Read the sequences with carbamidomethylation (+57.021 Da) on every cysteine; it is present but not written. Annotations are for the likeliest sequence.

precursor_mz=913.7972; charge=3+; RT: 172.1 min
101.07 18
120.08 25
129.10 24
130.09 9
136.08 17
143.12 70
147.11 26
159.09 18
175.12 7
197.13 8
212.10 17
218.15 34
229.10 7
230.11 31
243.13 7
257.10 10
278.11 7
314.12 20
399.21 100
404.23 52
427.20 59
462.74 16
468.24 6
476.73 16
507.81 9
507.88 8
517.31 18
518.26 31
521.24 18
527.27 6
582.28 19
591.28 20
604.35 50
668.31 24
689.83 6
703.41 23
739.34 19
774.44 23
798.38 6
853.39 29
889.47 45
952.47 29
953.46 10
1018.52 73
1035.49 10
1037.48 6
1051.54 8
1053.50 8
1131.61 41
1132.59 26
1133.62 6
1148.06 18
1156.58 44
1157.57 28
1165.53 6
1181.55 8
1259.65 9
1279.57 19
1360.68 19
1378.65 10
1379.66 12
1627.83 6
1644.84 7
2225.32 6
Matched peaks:
101.07: imm(Q)
120.08: imm(F)
175.12: y1
404.23: y3
517.31: y4
689.83: y11^2
774.44: y6
889.47: y7
1018.52: y8
1131.61: y9
1360.68: y11-H2O
1378.65: y11
1379.66: y11 iso1
Candidate: VFTPEEAVNFILSCLEDEKIQTR as its M+1 isotope
Posterior probability: 60%
Not ruled out: VFTPEEAVN[Deamidated]FILSCLEDEKIQTR (30%)
Deamidation and a 13C precursor both add about 1 Da.
Taxon: Homo sapiens

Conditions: In terms of species, the sample is from Homo sapiens. The sample: strain: primary erythroid progenitor (CFU-E) cells; material: whole cell lysate; clinical group: healthy donor; treatment: unstimulated, growth factor deprived; method: label-free LC-MS/MS, Q Exactive. The proteins had been digested by trypsin. How were the ions fragmented? By HCD.